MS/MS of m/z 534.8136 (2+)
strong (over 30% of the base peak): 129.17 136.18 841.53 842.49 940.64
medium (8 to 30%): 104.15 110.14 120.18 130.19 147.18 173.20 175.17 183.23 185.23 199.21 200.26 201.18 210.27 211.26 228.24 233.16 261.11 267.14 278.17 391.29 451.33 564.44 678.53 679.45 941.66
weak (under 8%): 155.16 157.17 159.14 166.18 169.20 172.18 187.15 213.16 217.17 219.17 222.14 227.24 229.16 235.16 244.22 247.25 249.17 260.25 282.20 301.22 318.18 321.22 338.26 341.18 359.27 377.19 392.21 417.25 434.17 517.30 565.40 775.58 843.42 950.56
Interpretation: KVYNLLYR, near certain
Modified residues: none
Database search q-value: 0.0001
Neutral mass: 1067.613 Da
Order not shown by the fragments: none
Explained peaks: 841.53 (y6), 842.49 (y6 isotope), 136.18 (immonium Y), 940.64 (y7), 175.17 (y1), 941.66 (y7 isotope), 678.53 (y5), 391.29 (b3), 564.44 (y4), 228.24 (b2), 451.33 (y3), 211.26 (b2-NH3), 210.27 (b2-H2O), 679.45 (y5 isotope), 338.26 (y2), 321.22 (y2-NH3), 565.40 (y4 isotope), 157.17 (y1-H2O), 392.21 (b3 isotope)

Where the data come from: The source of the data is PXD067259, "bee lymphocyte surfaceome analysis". Material from Apis mellifera was analysed. The sample: material: hemocytes; extract: cell-surface tryptic shaving peptides. Digestion enzyme: trypsin. Which instrument and fragmentation? Orbitrap Exploris 240 and HCD. Expect fragment mass errors of up to 0.5 m/z.